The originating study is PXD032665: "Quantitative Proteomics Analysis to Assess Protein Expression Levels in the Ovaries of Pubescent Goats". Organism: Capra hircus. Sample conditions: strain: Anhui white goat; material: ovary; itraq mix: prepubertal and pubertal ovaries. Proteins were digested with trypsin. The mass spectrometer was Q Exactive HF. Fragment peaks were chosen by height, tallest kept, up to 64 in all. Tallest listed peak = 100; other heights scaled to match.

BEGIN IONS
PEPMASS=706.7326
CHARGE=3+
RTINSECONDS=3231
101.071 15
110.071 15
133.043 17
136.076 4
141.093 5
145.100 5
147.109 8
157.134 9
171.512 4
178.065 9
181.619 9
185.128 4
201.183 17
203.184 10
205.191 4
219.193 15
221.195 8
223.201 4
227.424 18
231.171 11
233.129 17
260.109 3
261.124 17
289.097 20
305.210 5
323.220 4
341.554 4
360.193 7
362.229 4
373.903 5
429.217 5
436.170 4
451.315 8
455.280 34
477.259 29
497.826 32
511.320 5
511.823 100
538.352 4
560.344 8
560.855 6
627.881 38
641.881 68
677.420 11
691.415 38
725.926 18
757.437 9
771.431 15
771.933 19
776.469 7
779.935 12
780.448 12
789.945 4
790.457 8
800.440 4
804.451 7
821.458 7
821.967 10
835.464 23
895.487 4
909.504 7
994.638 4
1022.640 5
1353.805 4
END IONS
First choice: [iTRAQ8plex]-D[Carbamidomethyl]K[iTRAQ8plex]LPYVC[Carbamidomethyl]QFAIV (fairly confident)
Calculated mass: 2117.1805 Da; Mass error: -2.1 ppm; Backbone bonds with an ion: 9 of 11; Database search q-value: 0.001; Precursor neutral mass: 2117.176 Da
Fragment annotation: 231.171 (y2) | 477.259 (b1) | 455.280 (b2++) | 1022.640 (b3) | 511.823 (b3++) | 560.344 (b4++) | 641.881 (b5++) | 691.415 (b6++) | 771.431 (b7++) | 835.464 (b8++) | 994.638 (a3) | 157.134 (AI-CO internal) | 185.128 (AI internal) | 233.129 (PY-CO internal) | 261.124 (PY internal) | 289.097 (C[Carbamidomethyl]Q internal) | 360.193 (PYV internal) | 101.071 (imm Q) | 133.043 (imm C(cam)) | 136.076 (imm Y) | 305.210 (whole tag) | 771.933 (b7++ 13C)